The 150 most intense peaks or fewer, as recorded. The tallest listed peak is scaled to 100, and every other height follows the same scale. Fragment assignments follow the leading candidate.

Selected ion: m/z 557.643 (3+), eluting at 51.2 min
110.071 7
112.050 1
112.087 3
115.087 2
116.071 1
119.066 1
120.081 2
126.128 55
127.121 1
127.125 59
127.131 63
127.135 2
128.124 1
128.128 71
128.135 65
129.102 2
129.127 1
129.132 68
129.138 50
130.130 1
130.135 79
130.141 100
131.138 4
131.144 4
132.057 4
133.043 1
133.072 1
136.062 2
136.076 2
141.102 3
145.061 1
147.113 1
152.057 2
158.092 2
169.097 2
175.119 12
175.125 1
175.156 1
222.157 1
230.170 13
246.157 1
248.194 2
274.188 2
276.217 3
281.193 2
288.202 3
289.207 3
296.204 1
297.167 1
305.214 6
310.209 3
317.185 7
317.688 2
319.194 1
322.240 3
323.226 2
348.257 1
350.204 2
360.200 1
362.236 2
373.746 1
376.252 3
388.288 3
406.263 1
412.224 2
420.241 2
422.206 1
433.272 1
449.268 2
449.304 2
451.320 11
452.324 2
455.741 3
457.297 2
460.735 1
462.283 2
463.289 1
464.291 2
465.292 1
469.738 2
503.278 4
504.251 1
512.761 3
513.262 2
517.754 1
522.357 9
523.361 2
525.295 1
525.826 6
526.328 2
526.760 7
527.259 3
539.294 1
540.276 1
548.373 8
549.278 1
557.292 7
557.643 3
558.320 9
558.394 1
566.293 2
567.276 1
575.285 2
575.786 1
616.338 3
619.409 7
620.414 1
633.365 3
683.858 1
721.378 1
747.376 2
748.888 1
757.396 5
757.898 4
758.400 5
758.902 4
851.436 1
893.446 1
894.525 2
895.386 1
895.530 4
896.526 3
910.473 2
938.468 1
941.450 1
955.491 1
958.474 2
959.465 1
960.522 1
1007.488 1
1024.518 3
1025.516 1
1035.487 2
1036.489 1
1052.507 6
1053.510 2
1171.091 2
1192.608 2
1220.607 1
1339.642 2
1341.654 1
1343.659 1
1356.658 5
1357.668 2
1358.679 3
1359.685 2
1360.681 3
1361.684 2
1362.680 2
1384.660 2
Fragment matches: 451.320 -> y1, 522.357 -> y2, 619.409 -> y3, 310.209 -> y3++, 633.365 -> b3, 317.185 -> b3++, 851.436 -> b5, 938.468 -> b6, 469.738 -> b6++, 1052.507 -> b7, 526.760 -> b7++, 575.285 -> b8++, 1220.607 -> b9, 616.338 -> b3-NH3, 747.376 -> b4-NH3, 460.735 -> b6-H2O++, 1035.487 -> b7-NH3, 517.754 -> b7-H2O++, 910.473 -> a6, 1024.518 -> a7, 1192.608 -> a9, 557.643 -> p+++, 112.087 -> imm. R-NH3, 305.214 -> cleaved tag, 126.128 -> reporter ion, 127.121 -> reporter ion, 127.125 -> reporter ion, 127.131 -> reporter ion, 127.135 -> reporter ion, 128.124 -> reporter ion, 128.128 -> reporter ion, 128.135 -> reporter ion, 129.127 -> reporter ion, 129.132 -> reporter ion, 129.138 -> reporter ion, 130.130 -> reporter ion, 130.135 -> reporter ion, 130.141 -> reporter ion, 131.138 -> reporter ion, 131.144 -> reporter ion, 317.688 -> b3++ isotope, 452.324 -> y1 isotope, 523.361 -> y2 isotope, 527.259 -> b7++ isotope, 575.786 -> b8++ isotope, 620.414 -> y3 isotope, 1025.516 -> a7 isotope, 1036.489 -> b7-NH3 isotope, 1053.510 -> b7 isotope
Best candidate: [TMTpro]-RGDMSSNPAK[TMTpro]
Reliability: 99%
Lower-ranked matches: n/a
Mods: a TMTpro tag on the N-terminus and a TMTpro tag on K10; Chemical formula: C57[13C]14H121N17[15N]4O22S; Calculated mass: 1669.9067 Da; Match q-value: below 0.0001; Protein: Tenascin (TNC, P24821); Organism: Homo sapiens

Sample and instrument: The material is from Homo sapiens. Digestion protease: trypsin. Which instrument and fragmentation? Orbitrap Exploris 480 and HCD.